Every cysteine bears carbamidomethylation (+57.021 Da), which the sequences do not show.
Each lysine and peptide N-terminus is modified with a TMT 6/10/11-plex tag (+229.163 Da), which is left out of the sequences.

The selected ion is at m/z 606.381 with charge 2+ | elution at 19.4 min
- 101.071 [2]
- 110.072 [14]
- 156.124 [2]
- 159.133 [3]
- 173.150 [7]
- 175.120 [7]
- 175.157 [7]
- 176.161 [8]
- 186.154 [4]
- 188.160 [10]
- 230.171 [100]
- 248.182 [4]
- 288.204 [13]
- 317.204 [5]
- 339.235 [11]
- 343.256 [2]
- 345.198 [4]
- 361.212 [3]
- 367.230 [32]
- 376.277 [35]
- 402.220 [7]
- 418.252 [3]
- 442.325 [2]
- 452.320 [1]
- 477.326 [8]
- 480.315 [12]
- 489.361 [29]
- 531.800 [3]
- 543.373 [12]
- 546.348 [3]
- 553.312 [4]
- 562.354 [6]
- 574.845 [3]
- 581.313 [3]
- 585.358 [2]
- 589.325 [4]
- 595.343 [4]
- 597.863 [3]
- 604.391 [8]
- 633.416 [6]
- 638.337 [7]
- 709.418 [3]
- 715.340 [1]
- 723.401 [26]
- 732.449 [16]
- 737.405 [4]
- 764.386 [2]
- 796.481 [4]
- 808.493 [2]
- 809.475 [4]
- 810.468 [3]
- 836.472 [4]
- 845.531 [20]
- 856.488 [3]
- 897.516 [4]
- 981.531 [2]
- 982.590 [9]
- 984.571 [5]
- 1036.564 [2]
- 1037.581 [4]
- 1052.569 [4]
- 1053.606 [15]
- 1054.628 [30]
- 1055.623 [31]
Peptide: HLGN[Deamidated]AIK
Est. probability: 75%
Ions assigned: 110.072 immonium H, 230.171 whole tag, 339.235 a1, 367.230 b1, 376.277 y1, 452.320 a2, 480.315 b2, 489.361 y2, 543.373 y3-NH3, 597.863 precursor-NH3(2+), 723.401 b5, 732.449 y5, 845.531 y6

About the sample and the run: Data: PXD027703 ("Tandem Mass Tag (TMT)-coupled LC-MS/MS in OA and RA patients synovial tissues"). In terms of species, the sample is from Homo sapiens. Synovial tissue lysed in SDT buffer (SDS, Tris, DTT), trypsin digestion, TMT labelling, high pH reversed-phase fractionation into fractions, LC-MS/MS on Q Exactive. Sample conditions: run type: fraction series; material: synovial tissue; mixed groups: rheumatoid arthritis pools and osteoarthritis pools; extract: high pH reversed-phase peptide fraction. Protease: trypsin. Instrument and fragmentation method: Q Exactive, HCD.